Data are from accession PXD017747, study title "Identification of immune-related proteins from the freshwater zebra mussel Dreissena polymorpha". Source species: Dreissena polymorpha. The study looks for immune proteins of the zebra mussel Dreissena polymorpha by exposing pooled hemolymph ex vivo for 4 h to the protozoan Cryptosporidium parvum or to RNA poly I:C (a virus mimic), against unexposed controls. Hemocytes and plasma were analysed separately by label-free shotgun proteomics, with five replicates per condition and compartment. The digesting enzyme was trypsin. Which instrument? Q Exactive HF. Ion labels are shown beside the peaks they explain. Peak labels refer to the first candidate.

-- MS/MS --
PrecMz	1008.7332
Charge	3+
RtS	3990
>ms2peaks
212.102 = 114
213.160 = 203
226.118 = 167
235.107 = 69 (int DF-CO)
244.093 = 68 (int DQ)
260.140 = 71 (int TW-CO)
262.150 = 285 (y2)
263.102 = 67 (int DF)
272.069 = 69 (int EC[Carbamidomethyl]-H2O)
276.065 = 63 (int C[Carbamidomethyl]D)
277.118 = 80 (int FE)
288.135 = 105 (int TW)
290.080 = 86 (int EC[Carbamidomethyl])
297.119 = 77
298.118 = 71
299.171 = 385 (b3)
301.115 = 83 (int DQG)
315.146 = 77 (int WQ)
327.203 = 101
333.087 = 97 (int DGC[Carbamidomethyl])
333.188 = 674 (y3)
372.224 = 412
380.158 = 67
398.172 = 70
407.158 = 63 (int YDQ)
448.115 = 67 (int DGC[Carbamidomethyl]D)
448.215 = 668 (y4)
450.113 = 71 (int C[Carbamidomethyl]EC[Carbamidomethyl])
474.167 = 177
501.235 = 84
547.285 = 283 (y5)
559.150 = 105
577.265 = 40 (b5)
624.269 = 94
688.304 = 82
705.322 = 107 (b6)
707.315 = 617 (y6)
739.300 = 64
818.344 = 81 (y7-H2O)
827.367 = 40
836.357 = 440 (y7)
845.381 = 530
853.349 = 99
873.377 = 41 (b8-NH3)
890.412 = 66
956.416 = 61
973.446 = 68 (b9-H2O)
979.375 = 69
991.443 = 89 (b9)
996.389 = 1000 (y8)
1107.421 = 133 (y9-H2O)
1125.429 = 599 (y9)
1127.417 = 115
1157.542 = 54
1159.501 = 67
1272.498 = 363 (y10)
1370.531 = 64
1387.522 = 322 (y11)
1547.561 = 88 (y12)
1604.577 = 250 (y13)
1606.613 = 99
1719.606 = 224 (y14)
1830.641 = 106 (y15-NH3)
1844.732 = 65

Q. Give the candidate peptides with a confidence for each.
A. GQIYDQGQTWQDGC[Carbamidomethyl]DFEC[Carbamidomethyl]EC[Carbamidomethyl]VDASR
Assignment confidence: high
Lower-ranked matches: -

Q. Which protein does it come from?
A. Uncharacterized protein (DPMN_176532, A0A9D4E9N2), residues 1656 to 1680.

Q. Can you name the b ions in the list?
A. b3, b5, b6 and b9.